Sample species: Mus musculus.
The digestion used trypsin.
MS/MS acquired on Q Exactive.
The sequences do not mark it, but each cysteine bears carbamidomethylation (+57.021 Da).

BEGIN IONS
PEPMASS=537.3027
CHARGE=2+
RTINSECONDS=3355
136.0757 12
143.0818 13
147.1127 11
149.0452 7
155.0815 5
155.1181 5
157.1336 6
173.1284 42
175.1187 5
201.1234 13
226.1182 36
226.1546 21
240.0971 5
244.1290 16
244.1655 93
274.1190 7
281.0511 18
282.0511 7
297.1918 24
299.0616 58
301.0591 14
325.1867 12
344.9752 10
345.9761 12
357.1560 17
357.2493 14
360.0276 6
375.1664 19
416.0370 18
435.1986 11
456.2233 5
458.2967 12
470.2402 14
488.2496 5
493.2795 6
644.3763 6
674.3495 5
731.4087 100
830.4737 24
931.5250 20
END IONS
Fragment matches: 147.11 y1 +K, 244.17 y2 +P, 357.25 y3 +L, 458.30 y4 +T, 644.38 y5 +W, 731.41 y6 +S, 830.47 y7 +V, 931.53 y8 +T, 143.08 b2 +AA, 244.13 b3 +T, 226.15 y2-H2O, 226.12 b3-H2O, 325.19 b4-H2O, 173.13 internal TV-CO, 201.12 internal TV, 274.12 internal SW, 357.16 internal SWT-H2O, 375.17 internal SWT, 488.25 internal SWTL
Putative peptide: AATVSWTLPK, 99%
Theoretical neutral mass: 1072.5917 Da
Cleavages seen: 8 of 9
Protein: Titin (Ttn, A2ASS6)
Residues: 19508-19517
Observed mass: 1072.591 Da
Termini: one end was not made by the enzyme
Order not shown by the fragments: none